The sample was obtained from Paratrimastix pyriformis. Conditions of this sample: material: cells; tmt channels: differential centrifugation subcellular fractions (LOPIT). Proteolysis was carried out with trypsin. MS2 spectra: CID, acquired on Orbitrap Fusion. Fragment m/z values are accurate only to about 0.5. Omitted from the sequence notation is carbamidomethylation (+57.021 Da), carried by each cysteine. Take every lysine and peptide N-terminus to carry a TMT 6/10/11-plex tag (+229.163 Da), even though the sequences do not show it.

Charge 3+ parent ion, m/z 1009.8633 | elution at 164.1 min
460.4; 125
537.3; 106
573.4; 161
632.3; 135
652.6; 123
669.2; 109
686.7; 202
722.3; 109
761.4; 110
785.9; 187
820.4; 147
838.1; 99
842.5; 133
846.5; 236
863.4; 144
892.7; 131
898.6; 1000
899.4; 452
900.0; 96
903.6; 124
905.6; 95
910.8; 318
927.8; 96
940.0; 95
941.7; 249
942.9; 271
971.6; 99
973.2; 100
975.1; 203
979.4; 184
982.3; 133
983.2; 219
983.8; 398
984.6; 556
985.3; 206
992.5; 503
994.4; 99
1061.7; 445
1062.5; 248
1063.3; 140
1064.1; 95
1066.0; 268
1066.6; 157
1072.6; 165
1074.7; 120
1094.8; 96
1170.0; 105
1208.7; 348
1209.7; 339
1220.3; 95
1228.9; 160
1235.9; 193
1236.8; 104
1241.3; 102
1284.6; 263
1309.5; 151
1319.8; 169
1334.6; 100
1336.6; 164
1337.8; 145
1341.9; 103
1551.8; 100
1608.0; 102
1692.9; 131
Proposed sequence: EATTPLVMYANGDVQFYPDLIITAR
Match probability: 0.99
Formula: C135[13C]4H216N31[15N]O41S
Error: +1.8 ppm
Intensity explained: 50%
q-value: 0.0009
Protein: Uncharacterized protein (PAPYR_10404, A0ABQ8U614)
Position in protein: 346-370
Species: Paratrimastix pyriformis
Observed mass: 3026.568 Da
Interpreted peaks:
460.4; 125 [y4+]
537.3; 106 [?]
573.4; 161 [y5+]
632.3; 135 [b4+]
652.6; 123 [?]
669.2; 109 [?]
686.7; 202 [y6+]
722.3; 109 [?]
761.4; 110 [?]
785.9; 187 [?]
820.4; 147 [?]
838.1; 99 [?]
842.5; 133 [b6+]
846.5; 236 [b14++]
863.4; 144 [?]
892.7; 131 [?]
898.6; 1000 [y8+]
899.4; 452 [y8+ isotope]
900.0; 96 [?]
903.6; 124 [?]
905.6; 95 [?]
910.8; 318 [b15++]
927.8; 96 [?]
940.0; 95 [?]
941.7; 249 [b7+]
942.9; 271 [?]
971.6; 99 [?]
973.2; 100 [?]
975.1; 203 [b16-H2O++]
979.4; 184 [?]
982.3; 133 [?]
983.2; 219 [?]
983.8; 398 [b16++]
984.6; 556 [?]
985.3; 206 [?]
992.5; 503 [?]
994.4; 99 [?]
1061.7; 445 [y9+]
1062.5; 248 [y9+ isotope]
1063.3; 140 [?]
1064.1; 95 [?]
1066.0; 268 [b17++]
1066.6; 157 [?]
1072.6; 165 [b8+]
1074.7; 120 [?]
1094.8; 96 [?]
1170.0; 105 [?]
1208.7; 348 [y10+]
1209.7; 339 [?]
1220.3; 95 [?]
1228.9; 160 [?]
1235.9; 193 [b9+]
1236.8; 104 [b9+ isotope]
1241.3; 102 [?]
1284.6; 263 [b21++]
1309.5; 151 [?]
1319.8; 169 [y11-NH3+]
1334.6; 100 [?]
1336.6; 164 [y11+]
1337.8; 145 [y11+ isotope]
1341.9; 103 [?]
1551.8; 100 [?]
1608.0; 102 [y14+]
1692.9; 131 [?]